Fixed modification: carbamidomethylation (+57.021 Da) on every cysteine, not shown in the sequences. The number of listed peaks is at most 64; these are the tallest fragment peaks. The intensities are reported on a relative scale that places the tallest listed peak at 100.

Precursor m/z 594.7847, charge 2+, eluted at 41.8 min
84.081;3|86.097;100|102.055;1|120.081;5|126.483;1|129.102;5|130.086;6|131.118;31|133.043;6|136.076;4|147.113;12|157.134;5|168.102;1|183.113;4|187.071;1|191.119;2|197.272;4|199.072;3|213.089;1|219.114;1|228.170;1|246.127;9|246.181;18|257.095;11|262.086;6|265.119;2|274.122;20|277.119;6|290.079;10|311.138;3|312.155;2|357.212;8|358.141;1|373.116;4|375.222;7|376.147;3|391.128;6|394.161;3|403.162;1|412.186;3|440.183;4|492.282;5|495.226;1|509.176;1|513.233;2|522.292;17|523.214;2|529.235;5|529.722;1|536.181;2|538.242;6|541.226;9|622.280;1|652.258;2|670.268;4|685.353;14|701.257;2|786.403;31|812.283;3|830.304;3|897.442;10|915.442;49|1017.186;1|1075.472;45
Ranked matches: {"ICETYFEVK": "99%"}
Modifications: only the fixed ones; Calculated monoisotopic mass: 1187.5533 Da; Mass error: +1.3 ppm; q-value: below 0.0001; Species: Sordaria macrospora; Measured neutral mass: 1187.555 Da; Order not fixed by the main ion series: none
Matched peaks: 84.08 = immonium K-17 | 86.10 = immonium L/I | 102.06 = immonium E | 120.08 = immonium F | 129.10 = y1-18 | 130.09 = y1-17 | 133.04 = immonium C(cam) | 136.08 = immonium Y | 147.11 = y1 | 228.17 = y2-18 | 246.13 = a2 | 246.18 = y2 | 262.09 = internal-CE-28 | 265.12 = internal-TY | 274.12 = b2 | 277.12 = internal-FE | 290.08 = internal-CE | 311.14 = internal-YF | 357.21 = y3-18 | 373.12 = internal-CET-18 | 375.22 = y3 | 376.15 = internal-ETY-18 | 391.13 = internal-CET | 394.16 = internal-ETY | 403.16 = b3 | 412.19 = internal-TYF | 440.18 = internal-YFE | 522.29 = y4 | 529.24 = y8-18^2 | 529.72 = y8-17^2 | 538.24 = y8^2 | 541.23 = internal-ETYF | 685.35 = y5 | 786.40 = y6 | 897.44 = y7-18 | 915.44 = y7 | 1075.47 = y8

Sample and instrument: In terms of species, the sample is from Sordaria macrospora. Sample details: strain: R19027 (wild type); genotype: wild type; genome: PRJNA391581; material: mycelium; time: 7 days; medium: BMM liquid medium; method: trypsin digestion, pH 8. Digested with trypsin.